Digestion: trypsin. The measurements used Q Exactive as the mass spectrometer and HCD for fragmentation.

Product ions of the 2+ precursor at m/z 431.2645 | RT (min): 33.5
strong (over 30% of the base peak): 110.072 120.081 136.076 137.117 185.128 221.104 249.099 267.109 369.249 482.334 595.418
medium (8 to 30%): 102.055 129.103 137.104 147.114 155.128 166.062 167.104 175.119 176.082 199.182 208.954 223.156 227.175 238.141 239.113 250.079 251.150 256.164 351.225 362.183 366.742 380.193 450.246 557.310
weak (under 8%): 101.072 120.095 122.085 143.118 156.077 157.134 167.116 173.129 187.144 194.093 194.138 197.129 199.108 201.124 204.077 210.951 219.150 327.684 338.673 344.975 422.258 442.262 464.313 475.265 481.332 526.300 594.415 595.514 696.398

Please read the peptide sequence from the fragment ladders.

The precursor m/z of 431.2645 at charge 2+ translates to a neutral mass of 860.514 Da.

y series | from C-terminus | start H2O + H+ (19.018):
y1 185.128: +166.110 = R(+10.01)
y2 256.164: +71.036 = A
y3 369.249: +113.085 = L/I
y4 482.334: +113.085 = L/I
y5 595.418: +113.084 = L/I
How far from the last y ion to MH+? 266.10 = tentatively E + H, order unknown

The b ions, taken from the N-terminus, build up from a proton (1.007):
b2 267.109: +266.102 = tentatively E + H, order unknown
b3 380.193: +113.084 = L/I

What the steps support is [266.102 Da]LLLAR[Label:13C(6)15N(4)]; they leave the rest open. Mass does not tell L from I, so L stands for either.

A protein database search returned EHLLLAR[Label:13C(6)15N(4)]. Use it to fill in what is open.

EH weighs 266.102, for the gap of 266.102.
Whole peptide: calculated 860.511 Da, measured 860.514.

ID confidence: 99%
What each peak is: b2-H2O 249.099; y5 595.418; Imm-H 110.072; y4 482.334; y1 185.128; b2 267.109; y3 369.249; y6²⁺ 366.742; y2 256.164; b3 380.193; b3-H2O 362.183; int LL 227.175; int LL-CO 199.182; int HL 251.150; int HL-CO 223.156; a2 239.113; a1 102.055; prec-H2O²⁺ 422.258; y1-H2O 167.116; b4-H2O 475.265